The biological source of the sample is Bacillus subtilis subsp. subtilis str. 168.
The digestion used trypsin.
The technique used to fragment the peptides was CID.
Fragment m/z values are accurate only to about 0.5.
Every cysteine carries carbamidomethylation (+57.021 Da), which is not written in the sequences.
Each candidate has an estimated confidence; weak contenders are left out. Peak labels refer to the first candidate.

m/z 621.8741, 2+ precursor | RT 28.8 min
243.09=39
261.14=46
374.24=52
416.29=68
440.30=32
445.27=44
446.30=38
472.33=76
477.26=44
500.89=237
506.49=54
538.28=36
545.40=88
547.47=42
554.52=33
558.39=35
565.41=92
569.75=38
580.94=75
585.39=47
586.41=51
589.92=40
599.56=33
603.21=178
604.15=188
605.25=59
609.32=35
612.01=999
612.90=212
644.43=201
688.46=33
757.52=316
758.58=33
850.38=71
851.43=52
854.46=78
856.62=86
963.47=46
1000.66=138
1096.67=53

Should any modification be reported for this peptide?
No, nothing to report.

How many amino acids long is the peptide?
The peptide is 11 residues long.

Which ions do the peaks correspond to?
y3 416.29, y4 545.40, y5 644.43, y6 757.52, y7 856.62, y8^2+ 472.33, y9 1000.66, y9^2+ 500.89, y10^2+ 565.41, b2 243.09, b10 1096.67, y6 iso1 758.58

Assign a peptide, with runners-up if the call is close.
LEGSVIVERLK
Chance of being right: 0.99
Lower-ranked matches: none found

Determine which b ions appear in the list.
b2 and b10.